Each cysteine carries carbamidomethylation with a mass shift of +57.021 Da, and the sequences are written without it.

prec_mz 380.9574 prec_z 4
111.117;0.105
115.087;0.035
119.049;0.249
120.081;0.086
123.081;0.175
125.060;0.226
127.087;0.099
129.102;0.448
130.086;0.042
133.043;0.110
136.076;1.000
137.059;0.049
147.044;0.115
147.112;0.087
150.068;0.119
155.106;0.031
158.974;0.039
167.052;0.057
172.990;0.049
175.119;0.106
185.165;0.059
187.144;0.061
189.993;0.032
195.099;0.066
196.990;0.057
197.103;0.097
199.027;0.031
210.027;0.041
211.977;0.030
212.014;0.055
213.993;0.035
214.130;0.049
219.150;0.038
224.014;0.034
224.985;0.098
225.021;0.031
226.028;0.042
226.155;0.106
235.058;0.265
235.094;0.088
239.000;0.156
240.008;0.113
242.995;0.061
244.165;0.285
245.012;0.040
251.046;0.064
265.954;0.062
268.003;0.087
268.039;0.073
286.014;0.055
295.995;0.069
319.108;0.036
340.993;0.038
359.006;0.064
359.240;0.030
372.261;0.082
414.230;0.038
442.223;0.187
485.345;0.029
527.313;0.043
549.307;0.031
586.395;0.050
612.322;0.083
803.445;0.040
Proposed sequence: YGRPMLGCTIKPK
Match confidence: 0.99
PTMs: only the fixed ones | Explained intensity: 39% | Source protein: Ribulose bisphosphate carboxylase large chain (cbbL, Q31NB3) | Order taken from the database: Y1-L6, G7-C8
Matched peaks:
147.112	y1
244.165	y2
372.261	y3
485.345	y4
586.395	y5
803.445	y7
129.102	y1-H2O
130.086	y1-NH3
226.155	y2-H2O
319.108	int(GCT)
442.223	int(GRPM)
133.043	immonium C(cam)
136.076	immonium Y

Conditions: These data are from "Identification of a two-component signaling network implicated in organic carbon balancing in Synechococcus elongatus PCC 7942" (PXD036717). Material from Synechococcus elongatus PCC 7942 = FACHB-805 was analysed. Sample details: strain: PCC 7942; material: cells; genotype: sucrose export strain (CscB-SPS); extract: streptavidin-enriched biotinylated proteins; comparison: RpaA-APEX2 bait versus parent strain without fusion. Cleaved with trypsin. Spectra were acquired on Q Exactive. Fragments with a clear isotope pattern were recalculated as singly charged ions.